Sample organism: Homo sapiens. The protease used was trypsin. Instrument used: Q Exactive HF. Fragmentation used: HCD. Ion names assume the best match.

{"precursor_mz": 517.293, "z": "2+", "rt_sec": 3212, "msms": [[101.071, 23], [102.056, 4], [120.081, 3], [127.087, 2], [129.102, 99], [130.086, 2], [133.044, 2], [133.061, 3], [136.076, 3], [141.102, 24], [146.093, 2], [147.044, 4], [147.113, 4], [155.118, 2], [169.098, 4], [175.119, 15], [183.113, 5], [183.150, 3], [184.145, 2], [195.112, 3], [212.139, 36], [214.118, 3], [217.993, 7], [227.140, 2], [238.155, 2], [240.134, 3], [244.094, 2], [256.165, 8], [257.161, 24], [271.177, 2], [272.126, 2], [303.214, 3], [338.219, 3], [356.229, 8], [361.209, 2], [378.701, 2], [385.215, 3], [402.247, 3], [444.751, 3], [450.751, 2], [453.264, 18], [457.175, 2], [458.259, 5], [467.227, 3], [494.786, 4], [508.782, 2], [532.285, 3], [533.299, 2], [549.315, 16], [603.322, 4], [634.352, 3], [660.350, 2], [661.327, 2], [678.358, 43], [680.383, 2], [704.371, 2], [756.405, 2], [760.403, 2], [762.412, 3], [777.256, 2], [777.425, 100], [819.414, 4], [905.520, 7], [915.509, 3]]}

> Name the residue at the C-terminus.
Arginine [R].

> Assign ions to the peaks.
y6+ 777.425
y5+ 678.358
b2+ 257.161
a1+ 101.071
y7++ 453.264
y4+ 549.315
y1+ 175.119
b3+ 356.229
y7+ 905.520
imm. E 102.056
imm. F 120.081
y7-NH3++ 444.751
y4-NH3+ 532.285
y3+ 402.247
b2-NH3+ 240.134
y3-NH3+ 385.215
b3-H2O+ 338.219
p-NH3++ 508.782
y6-NH3+ 760.403
y5-NH3+ 661.327
y5-H2O+ 660.350
y2-NH3+ 271.177

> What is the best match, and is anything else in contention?
[Carbamidomethyl]-AKVEFNIR (highly likely)

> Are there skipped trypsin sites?
1 (after K2).

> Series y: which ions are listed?
y1, y3, y4, y5, y6 and y7.

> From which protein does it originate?
SERPINE1 mRNA-binding protein 1 (SERBP1, Q8NC51), residues 302 to 309.